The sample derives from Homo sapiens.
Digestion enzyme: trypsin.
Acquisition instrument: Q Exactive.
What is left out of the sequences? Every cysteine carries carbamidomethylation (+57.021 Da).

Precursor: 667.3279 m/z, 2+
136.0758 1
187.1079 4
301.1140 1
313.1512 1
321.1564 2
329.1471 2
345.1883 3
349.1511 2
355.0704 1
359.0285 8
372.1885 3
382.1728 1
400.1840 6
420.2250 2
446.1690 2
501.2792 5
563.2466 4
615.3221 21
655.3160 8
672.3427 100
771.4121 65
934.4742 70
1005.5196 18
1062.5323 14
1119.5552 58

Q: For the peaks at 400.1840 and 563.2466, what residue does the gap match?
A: Delta = 163.0626; match: tyrosine (Y) (residue mass 163.0633).

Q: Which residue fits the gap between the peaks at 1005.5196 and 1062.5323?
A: Gap: 57.0127 | Match: glycine (G) | Residue mass: 57.0215

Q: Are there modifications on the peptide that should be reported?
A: No, nothing to report.

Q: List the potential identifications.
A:
#1 DVGGAYVGPTQNR (high, 99%)

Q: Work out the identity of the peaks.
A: imm. Y (136.0758) | a2+ (187.1079) | b4+ (329.1471) | internal GGAY (349.1511) | a5+ (372.1885) | b5-H2O+ (382.1728) | b5+ (400.1840) | b6+ (563.2466) | y5+ (615.3221) | y6-NH3+ (655.3160) | y6+ (672.3427) | y7+ (771.4121) | y8+ (934.4742) | y9+ (1005.5196) | y10+ (1062.5323) | y11+ (1119.5552)

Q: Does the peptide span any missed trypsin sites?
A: No missed sites.